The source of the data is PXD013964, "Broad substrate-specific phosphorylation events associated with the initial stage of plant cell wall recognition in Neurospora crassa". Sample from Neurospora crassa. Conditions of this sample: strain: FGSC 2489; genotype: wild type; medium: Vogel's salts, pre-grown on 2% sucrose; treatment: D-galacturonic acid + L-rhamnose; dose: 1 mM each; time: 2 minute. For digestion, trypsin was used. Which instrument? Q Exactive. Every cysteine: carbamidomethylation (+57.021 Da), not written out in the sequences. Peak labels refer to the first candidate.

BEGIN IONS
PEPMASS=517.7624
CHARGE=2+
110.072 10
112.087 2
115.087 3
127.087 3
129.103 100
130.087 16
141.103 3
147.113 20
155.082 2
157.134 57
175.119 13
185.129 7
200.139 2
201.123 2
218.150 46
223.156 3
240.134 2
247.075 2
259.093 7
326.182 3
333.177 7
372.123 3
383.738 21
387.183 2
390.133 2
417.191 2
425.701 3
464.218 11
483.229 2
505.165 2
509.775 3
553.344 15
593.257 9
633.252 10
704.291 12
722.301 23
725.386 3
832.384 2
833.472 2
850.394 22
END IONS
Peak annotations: 147.11 y1 +K, 218.15 y2 +A, 333.18 y3 +D, 464.22 y4 +M, 593.26 y5 +E, 722.30 y6 +E, 850.39 y7 +K, 425.70 y7²⁺, 185.13 b2 +AI, 129.10 y1-H2O, 130.09 y1-NH3, 200.14 y2-H2O, 201.12 y2-NH3, 704.29 y6-H2O, 832.38 y7-H2O, 417.19 y7-NH3²⁺, 157.13 a2, 247.08 MD internal, 259.09 EE internal, 372.12 EEM-H2O internal, 390.13 EEM internal
Best hit: AIKEEMDAK
Match confidence: near certain
Elemental formula: C43H75N11O16S; Mass error: -1.1 ppm; Share of listed intensity explained: 77%; Bond coverage: 7 of 8